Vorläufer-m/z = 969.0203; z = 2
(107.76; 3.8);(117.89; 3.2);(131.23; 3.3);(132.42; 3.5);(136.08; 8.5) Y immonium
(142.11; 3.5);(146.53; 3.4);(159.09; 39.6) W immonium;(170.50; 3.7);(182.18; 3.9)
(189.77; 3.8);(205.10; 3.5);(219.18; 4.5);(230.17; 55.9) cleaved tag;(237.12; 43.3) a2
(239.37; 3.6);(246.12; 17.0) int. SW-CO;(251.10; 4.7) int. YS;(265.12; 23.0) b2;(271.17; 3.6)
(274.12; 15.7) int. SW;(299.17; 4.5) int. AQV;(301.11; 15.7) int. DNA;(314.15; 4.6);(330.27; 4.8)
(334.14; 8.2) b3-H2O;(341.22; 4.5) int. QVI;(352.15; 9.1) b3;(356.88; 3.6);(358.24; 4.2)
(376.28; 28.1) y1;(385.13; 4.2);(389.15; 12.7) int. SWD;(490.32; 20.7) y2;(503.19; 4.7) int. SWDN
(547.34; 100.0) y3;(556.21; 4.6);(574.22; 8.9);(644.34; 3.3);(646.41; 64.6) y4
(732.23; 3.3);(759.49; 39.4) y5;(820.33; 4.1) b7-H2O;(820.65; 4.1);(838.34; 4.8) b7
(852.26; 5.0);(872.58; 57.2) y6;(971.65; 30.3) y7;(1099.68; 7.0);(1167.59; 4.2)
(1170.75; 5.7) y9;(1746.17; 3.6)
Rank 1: TYSWDNAQVILVGNK[TMT6plex]
ID confidence: 0.50
Other contenders: TYSWDNAQVLLVGNK[TMT6plex], 0.50
I/L variants: identical fragment masses.

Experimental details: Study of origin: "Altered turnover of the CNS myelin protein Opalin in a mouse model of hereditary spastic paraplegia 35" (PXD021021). This one is from Mus musculus. Conditions of this sample: material: brain myelin; mixed conditions: wild type and FA2H knockout at 6, 13 and 17 months. Enzymatic digestion was performed using trypsin. Instrument of acquisition: LTQ Orbitrap Velos. The peak lists were processed by MaxQuant, which moves fragments of known charge to their 1+ m/z.